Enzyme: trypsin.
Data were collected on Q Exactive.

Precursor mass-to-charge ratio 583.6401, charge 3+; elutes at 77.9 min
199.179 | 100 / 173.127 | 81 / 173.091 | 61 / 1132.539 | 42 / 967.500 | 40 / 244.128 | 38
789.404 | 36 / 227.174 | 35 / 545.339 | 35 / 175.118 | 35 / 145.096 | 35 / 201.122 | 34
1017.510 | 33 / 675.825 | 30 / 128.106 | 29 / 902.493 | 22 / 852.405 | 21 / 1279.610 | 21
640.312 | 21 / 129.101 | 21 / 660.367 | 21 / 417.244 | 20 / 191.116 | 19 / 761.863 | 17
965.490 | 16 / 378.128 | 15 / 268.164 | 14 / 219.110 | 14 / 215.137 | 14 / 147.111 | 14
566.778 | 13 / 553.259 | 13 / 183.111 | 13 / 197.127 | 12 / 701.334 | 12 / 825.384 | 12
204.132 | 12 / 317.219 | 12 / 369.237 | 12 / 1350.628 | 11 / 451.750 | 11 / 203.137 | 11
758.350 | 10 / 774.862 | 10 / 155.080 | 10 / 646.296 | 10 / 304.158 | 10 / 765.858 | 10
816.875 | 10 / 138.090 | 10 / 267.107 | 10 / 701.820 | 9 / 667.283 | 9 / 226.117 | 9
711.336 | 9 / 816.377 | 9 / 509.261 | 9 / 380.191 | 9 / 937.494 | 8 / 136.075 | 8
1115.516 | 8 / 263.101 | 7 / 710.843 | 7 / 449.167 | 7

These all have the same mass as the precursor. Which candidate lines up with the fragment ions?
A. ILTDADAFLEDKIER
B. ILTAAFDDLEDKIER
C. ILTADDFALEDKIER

Choice B (ILTAAFDDLEDKIER). Matched b and y ions per candidate: 11 for A, 19 for B and 13 for C.

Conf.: very high, 99%
Assignments: 199.18 a2; 173.09 TA internal; 1132.54 y9; 244.13 DK internal; 789.40 y6; 227.17 b2; 545.34 y4; 175.12 y1; 145.10 TA-CO internal; 1017.51 y8; 675.83 y11++; 902.49 y7; 1279.61 y10; 640.31 y10++; 660.37 y5; 417.24 y3; 191.12 AF-CO internal; 761.86 y13++; 378.13 FDD internal; 219.11 AF internal; 215.14 LT internal; 566.78 y9++; 197.13 LT-H2O internal; 1350.63 y11; 451.75 y7++; 155.08 TA-H2O internal; 304.16 y2; 711.34 y12++; 509.26 y8++; 1115.52 y9-NH3; 263.10 FD internal; 449.17 AFDD internal